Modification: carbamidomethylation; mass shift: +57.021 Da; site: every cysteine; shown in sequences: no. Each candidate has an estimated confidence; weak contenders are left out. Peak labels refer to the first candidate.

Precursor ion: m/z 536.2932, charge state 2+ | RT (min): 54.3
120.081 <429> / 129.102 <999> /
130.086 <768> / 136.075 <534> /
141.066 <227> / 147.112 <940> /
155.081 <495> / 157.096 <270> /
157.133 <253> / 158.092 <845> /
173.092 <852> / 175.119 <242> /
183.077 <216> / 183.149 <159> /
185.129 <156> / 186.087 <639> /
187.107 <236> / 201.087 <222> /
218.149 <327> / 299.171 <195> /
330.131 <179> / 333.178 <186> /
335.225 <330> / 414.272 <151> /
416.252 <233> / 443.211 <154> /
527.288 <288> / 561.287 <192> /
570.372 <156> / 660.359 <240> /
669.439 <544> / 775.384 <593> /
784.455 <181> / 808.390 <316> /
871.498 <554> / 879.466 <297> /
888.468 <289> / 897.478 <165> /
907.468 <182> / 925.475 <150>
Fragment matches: 129.102: y1-H2O, 130.086: y1-NH3, 147.112: y1, 173.092: a2, 183.077: b2-H2O, 201.087: b2, 335.225: y6^2+, 414.272: y4, 527.288: precursor-H2O^2+, 570.372: y5, 669.439: y6, 808.390: b8-H2O, 871.498: y8, 897.478: a9, 907.468: b9-H2O, 925.475: b9
Ranking:
1. EASDVRPAVK [0.99]
Mods: none
Chemical formula: C45H78N14O16
Intensity explained: 48%
Bonds covered: 5 of 9
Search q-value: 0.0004
Source protein: NAD(P) transhydrogenase subunit alpha part 1 (pntAa, Q1LJ40)
Residues: 219-228
Organism: Cupriavidus metallidurans
Residues whose order the peaks leave open: E1-A2, S3-D4, P7-V9

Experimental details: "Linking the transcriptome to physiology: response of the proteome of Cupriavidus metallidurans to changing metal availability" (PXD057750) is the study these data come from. This sample is of Cupriavidus metallidurans CH34 origin. Conditions of this sample: medium: Tris-buffered mineral salt medium with sodium gluconate. Digestion of the proteins employed trypsin. Spectra from Orbitrap Exploris 480, fragmentation method HCD.